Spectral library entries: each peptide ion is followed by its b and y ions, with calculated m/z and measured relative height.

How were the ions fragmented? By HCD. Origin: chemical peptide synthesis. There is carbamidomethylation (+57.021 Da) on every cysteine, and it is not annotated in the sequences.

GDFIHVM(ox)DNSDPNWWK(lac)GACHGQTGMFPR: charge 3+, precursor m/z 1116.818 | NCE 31
175.119 51 y1
272.172 66 y2
304.155 1 y5²⁺
320.124 57 b3
419.240 28 y3
433.208 2 b4
515.748 45 y9²⁺
570.267 100 b5
607.302 16 y5
624.253 1 b11²⁺
659.793 20 y12²⁺
669.336 83 b6
708.350 38 y6
816.371 29 b7
822.841 11 b14²⁺
836.408 6 y7
852.890 4 y14²⁺
893.430 81 y8
915.881 12 b15²⁺
931.398 13 b8
1030.489 14 y9
1045.441 7 b9
1108.991 25 y18²⁺
1247.500 53 b11
1318.578 41 y12
1458.595 45 b13
1515.166 2 y25²⁺

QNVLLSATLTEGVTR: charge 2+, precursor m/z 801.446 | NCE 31
175.119 60 y1
243.109 81 b2
276.167 14 y2
342.177 66 b3
432.257 22 y4
455.261 22 b4
474.261 22 y9²⁺
561.299 3 y5
568.345 2 b5
574.320 1 y11²⁺
662.347 15 y6
775.431 67 y7
876.479 32 y8
947.516 27 y9
1034.548 100 y10
1147.632 82 y11
1260.716 35 y12
1359.784 14 y13

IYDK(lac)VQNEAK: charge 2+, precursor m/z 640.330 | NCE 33
147.113 13 y1
218.150 12 y2
277.155 15 b2
347.193 6 y3
392.182 5 b3
410.216 1 b6²⁺
444.743 4 y7²⁺
461.235 23 y4
502.256 2 y8²⁺
583.788 6 y9²⁺
589.294 30 y5
592.298 5 b4
688.362 40 y6
691.366 2 b5
888.479 27 y7
1003.505 100 y8
1062.510 1 b8
1166.569 33 y9

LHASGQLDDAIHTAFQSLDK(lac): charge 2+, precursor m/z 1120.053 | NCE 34
110.071 100 imm(H)
251.150 37 b2
322.187 13 b3
409.219 53 b4
1008.474 21 b10
1118.548 22 y9
1121.559 32 b11
1231.632 12 y10
1577.771 7 b15

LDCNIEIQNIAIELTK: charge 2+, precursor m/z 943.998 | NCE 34
147.113 78 y1
229.118 79 b2
248.160 65 y2
361.245 57 y3
389.149 76 b3
490.287 74 y4
503.192 89 b4
616.276 36 b5
674.408 100 y6
745.319 49 b6
1029.594 72 y9
1142.678 46 y10
1271.721 88 y11

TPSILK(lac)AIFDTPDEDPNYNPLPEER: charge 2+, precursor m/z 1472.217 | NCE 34
175.119 4 y1
199.108 4 b2
286.140 4 b3
399.224 5 b4
530.257 5 y4
740.394 6 y6
1228.596 22 y10
1472.665 100 y12

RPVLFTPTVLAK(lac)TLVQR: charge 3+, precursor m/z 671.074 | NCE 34
175.119 45 y1
303.178 26 y2
357.719 11 b6²⁺
402.246 42 y3
466.314 8 b4
515.330 31 y4
562.845 5 b10²⁺
598.364 7 b11²⁺
613.382 16 b5
616.378 80 y5
714.430 44 b6
816.494 60 y6
887.531 100 y7
912.530 47 b8
1000.615 45 y8
1011.599 50 b9
1099.683 8 y9
1124.683 19 b10
1195.720 26 b11

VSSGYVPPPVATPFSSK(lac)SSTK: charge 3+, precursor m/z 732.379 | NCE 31
147.113 43 y1
187.108 21 b2
248.160 5 y2
274.140 2 b3
331.161 12 b4
335.193 12 y3
355.190 25 y6²⁺
422.225 30 y4
472.240 7 y8²⁺
494.225 45 b5
520.767 56 y9²⁺
571.290 15 y10²⁺
593.293 38 b6
606.809 2 y11²⁺
622.341 13 y5
690.346 5 b7
704.870 5 y13²⁺
709.373 27 y6
753.396 27 y14²⁺
787.398 14 b8
796.405 46 y7
801.922 58 y15²⁺
851.457 9 y16²⁺
884.451 5 b9
887.457 7 b17²⁺
943.473 18 y8
974.489 11 b19²⁺
983.520 31 b10
1040.526 100 y9
1054.557 11 b11
1141.573 24 y10
1155.604 1 b12
1212.611 14 y11
1311.679 10 y12
1408.732 8 y13
1505.785 13 y14
1602.837 4 y15

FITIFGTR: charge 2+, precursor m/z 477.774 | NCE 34
175.119 8 y1
261.160 14 b2
276.167 1 y2
333.188 10 y3
362.207 5 b3
480.257 32 y4
593.341 17 y5
694.388 100 y6
807.472 7 y7

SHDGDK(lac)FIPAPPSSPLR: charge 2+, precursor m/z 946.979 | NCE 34
175.119 100 y1
225.098 23 b2
340.125 7 b3
712.290 17 b6
753.425 22 y7
859.358 14 b7
921.515 71 y9
972.442 16 b8
1034.599 11 y10
1181.668 9 y11
1668.859 7 y15

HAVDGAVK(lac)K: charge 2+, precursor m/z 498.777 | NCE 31
147.113 52 y1
209.103 100 b2
212.103 1 b4²⁺
308.172 16 b3
347.229 50 y2
423.199 18 b4
430.248 1 y8²⁺
446.297 10 y3
480.220 6 b5
551.257 24 b6
574.356 24 y5
650.326 31 b7
689.383 24 y6
788.451 54 y7
850.442 10 b8
859.488 30 y8

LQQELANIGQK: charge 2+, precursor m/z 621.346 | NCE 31
147.113 63 y1
242.150 100 b2
275.171 4 y2
332.193 41 y3
372.224 10 y7²⁺
436.745 1 y8²⁺
445.277 24 y4
559.320 30 y5
630.357 51 y6
683.372 2 b6
743.441 45 y7
872.484 30 y8
1000.542 65 y9

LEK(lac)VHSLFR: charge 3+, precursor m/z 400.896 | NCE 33
175.119 45 y1
243.134 6 b2
322.187 16 y2
330.185 40 y5²⁺
379.719 6 y6²⁺
435.271 25 y3
443.250 3 b3
479.777 15 y7²⁺
522.303 100 y4
544.298 3 y8²⁺
659.362 100 y5
758.431 46 y6
958.547 3 y7

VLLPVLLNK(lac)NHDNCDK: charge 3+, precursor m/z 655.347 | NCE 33
147.113 22 y1
213.160 100 b2
262.140 9 y2
326.244 11 b3
422.170 5 y3
423.297 9 b4